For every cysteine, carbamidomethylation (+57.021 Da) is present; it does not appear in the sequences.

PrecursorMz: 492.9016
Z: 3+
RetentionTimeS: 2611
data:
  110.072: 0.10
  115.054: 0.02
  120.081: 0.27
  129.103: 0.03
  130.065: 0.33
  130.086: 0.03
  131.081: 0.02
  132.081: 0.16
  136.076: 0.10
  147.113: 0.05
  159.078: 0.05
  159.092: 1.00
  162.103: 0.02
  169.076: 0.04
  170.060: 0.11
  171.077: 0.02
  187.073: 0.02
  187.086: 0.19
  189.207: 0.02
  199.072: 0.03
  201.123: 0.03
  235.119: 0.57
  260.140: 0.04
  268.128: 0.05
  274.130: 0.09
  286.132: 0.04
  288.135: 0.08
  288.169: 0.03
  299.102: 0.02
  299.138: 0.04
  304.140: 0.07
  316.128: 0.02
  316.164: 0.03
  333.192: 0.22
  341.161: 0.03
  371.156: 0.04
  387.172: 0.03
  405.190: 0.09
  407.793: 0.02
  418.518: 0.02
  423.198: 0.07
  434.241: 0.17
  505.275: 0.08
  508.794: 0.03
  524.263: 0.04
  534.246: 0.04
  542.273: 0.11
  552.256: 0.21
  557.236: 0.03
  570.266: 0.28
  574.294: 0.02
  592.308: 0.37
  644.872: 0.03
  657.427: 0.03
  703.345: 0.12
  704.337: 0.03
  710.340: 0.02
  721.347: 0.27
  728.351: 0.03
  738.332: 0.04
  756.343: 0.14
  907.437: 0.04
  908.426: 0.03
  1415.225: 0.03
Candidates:
  HPSTFWQ(deam)SATWK: 99%
Modified residues: deamidation on Q7
Theoretical neutral mass: 1475.6834 Da
Share of listed intensity explained: 72%
Bonds covered: 9 of 11
Protein match: Netrin-G1 (NTNG1, Q9Y2I2)
Species: Homo sapiens
Neutral mass: 1475.683 Da
Ion assignments: 110.072 -> Imm-H; 120.081 -> Imm-F; 129.103 -> y1-H2O; 130.086 -> y1-NH3; 131.081 -> int. SA-CO; 147.113 -> y1; 159.078 -> int. SA; 159.092 -> Imm-W; 235.119 -> b2; 260.140 -> int. TW-CO; 288.135 -> int. TW; 304.140 -> b3-H2O; 316.128 -> int. WQ(deam); 316.164 -> y2-NH3; 333.192 -> y2; 405.190 -> b4-H2O; 423.198 -> b4; 434.241 -> y3; 505.275 -> y4; 542.273 -> a5; 552.256 -> b5-H2O; 570.266 -> b5; 574.294 -> y5-H2O; 592.308 -> y5; 703.345 -> y6-H2O; 721.347 -> y6; 728.351 -> a6; 738.332 -> b6-H2O; 756.343 -> b6; 907.437 -> y7

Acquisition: Organism: Homo sapiens. The digesting enzyme was trypsin. Fragmentation method: HCD.